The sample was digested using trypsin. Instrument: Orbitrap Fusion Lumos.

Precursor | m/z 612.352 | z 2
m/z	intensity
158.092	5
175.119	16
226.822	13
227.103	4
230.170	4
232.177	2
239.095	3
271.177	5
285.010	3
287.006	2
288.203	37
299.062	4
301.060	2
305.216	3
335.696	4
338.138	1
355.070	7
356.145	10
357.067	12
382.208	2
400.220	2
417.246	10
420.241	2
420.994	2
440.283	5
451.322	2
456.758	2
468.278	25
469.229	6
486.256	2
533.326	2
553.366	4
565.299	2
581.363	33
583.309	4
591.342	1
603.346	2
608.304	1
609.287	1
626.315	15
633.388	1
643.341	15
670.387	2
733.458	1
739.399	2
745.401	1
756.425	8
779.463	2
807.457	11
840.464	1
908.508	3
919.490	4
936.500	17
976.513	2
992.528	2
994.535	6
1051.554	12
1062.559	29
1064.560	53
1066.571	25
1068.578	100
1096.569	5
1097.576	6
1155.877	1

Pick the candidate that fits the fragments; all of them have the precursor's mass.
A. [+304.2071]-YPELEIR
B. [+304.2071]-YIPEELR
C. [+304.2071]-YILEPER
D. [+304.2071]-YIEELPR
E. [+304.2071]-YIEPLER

B - [+304.2071]-YIPEELR.

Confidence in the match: very likely
Fragment assignments: 158.092 -> y1-NH3 | 175.119 -> y1 | 271.177 -> y2-NH3 | 288.203 -> y2 | 305.216 -> whole tag | 356.145 -> internal PEE | 400.220 -> y3-NH3 | 417.246 -> y3 | 440.283 -> a1 | 468.278 -> b1 | 469.229 -> internal IPEE | 553.366 -> a2 | 581.363 -> b2 | 603.346 -> precursor-H2O²⁺ | 626.315 -> y5-NH3 | 643.341 -> y5 | 739.399 -> y6-NH3 | 756.425 -> y6 | 779.463 -> a4 | 807.457 -> b4 | 908.508 -> a5 | 936.500 -> b5